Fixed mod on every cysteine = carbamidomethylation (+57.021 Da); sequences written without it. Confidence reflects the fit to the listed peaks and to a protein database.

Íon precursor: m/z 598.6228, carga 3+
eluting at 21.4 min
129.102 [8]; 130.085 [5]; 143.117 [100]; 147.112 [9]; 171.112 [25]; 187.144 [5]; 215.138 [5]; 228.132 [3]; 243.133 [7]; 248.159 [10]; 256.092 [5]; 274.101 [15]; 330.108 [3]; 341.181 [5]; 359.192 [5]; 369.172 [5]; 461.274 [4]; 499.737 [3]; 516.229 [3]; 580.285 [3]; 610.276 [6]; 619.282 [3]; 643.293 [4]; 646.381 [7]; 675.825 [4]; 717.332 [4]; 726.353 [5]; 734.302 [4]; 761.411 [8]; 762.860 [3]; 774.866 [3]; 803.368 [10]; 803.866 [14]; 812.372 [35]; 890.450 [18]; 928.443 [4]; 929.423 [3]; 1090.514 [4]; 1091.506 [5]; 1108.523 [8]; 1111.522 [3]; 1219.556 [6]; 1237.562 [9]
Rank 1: AVGDTIEW(+31.99)EDGKNVTK [90%]
Backbone bonds with an ion: 12 of 15
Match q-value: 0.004
Species: Caenorhabditis elegans
Order taken from the database: A1-V2, G11-K12, N13-V14
Peak labels:
147.112 y1+
248.159 y2+
461.274 y4+
646.381 y6+
761.411 y7+
890.450 y8+
1108.523 y9+
1237.562 y10+
619.282 y10++
675.825 y11++
726.353 y12++
812.372 y14++
171.112 b2+
228.132 b3+
129.102 y1-H2O+
130.085 y1-NH3+
1090.514 y9-H2O+
1091.506 y9-NH3+
1219.556 y10-H2O+
610.276 y10-H2O++
717.332 y12-H2O++
774.866 y13-H2O++
803.368 y14-H2O++
803.866 y14-NH3++
143.117 a2+
187.144 internal-TI-CO
215.138 internal-TI
243.133 internal-IE
256.092 internal-GDT-H2O
274.101 internal-GDT

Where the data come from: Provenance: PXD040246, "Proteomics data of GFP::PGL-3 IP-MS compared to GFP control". Origin (species): Caenorhabditis elegans. Recorded for this sample: material: embryos; treatment: heat stress (26 °C); extract: GFP-Trap immunoprecipitation. The protein sample was treated with trypsin for digestion. MS/MS on Orbitrap Exploris 480, fragmentation by HCD.